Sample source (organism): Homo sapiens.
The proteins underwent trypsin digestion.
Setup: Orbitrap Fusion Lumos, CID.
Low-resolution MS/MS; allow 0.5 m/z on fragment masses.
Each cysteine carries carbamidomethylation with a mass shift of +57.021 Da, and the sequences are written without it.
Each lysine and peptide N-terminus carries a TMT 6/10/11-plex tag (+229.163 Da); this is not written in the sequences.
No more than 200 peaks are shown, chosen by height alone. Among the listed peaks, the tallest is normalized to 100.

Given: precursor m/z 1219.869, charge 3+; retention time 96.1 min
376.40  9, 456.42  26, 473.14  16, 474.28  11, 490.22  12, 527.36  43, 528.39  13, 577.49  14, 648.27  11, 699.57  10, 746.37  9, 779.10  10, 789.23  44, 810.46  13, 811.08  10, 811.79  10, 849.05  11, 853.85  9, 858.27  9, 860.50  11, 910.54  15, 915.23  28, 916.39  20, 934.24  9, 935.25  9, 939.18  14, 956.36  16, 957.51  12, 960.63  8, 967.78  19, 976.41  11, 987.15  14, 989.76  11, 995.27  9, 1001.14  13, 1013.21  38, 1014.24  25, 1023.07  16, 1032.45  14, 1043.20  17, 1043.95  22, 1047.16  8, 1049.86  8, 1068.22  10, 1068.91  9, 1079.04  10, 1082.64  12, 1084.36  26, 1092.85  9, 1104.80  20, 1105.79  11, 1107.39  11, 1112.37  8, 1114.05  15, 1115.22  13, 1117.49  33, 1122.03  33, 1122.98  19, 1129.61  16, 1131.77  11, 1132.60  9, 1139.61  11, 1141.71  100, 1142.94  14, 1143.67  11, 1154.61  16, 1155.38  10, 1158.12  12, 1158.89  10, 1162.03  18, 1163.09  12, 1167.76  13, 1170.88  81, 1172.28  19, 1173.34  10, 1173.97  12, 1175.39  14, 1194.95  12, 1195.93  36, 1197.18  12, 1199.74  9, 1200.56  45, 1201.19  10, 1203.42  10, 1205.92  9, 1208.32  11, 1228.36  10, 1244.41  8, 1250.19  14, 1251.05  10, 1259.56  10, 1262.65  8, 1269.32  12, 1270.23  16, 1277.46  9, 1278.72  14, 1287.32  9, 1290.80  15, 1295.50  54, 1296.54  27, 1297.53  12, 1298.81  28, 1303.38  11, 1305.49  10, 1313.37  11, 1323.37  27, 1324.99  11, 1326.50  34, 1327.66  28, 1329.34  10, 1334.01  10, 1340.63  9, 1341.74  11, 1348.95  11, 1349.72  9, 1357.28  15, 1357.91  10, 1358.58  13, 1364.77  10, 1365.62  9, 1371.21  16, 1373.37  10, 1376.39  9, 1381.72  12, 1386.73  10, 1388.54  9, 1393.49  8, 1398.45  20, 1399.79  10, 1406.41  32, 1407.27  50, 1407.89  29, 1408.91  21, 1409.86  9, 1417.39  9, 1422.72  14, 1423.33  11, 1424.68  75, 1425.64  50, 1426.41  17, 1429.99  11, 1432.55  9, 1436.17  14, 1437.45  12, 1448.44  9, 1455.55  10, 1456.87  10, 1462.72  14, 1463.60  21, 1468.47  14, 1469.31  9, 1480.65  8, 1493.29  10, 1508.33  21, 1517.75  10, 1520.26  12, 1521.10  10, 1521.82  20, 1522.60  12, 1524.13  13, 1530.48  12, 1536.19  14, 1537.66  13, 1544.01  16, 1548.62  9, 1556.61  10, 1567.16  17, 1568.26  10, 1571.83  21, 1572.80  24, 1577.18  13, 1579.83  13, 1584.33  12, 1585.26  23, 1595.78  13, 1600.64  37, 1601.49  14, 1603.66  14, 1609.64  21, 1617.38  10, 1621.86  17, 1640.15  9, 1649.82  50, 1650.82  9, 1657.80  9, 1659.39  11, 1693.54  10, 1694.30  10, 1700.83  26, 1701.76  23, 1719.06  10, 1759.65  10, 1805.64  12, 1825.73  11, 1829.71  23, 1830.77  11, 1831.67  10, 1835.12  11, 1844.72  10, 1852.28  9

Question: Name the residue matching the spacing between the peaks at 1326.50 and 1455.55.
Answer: Gap 129.05: glutamate (E), residue mass 129.04.

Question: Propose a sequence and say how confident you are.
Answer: ILAPGEEENLEFEEDEEEGGAGAGS(ph)PDSFPAR
How sure: 98%

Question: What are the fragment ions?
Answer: 490.22 y4; 789.23 y7; 956.36 y8; 1013.21 y9; 1084.36 y10; 1326.50 y14; 1455.55 y15; 1043.95 y20++; 1117.49 y21++; 1295.50 y24++; 1517.75 y28++; 527.36 b3; 810.46 b6; 1571.83 b12; 1700.83 b13; 1194.95 b19++; 473.14 y4-NH3; 1424.68 b11 or y26++; 528.39 b3 M+1; 957.51 y8 M+1; 1014.24 y9 M+1; 1327.66 y14 M+1; 1572.80 b12 M+1; 1701.76 b13 M+1

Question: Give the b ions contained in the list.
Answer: b3, b6, b12, b13 and b19.

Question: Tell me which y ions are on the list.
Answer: y4, y7, y8, y9, y10, y14, y15, y20, y21, y24 and y28.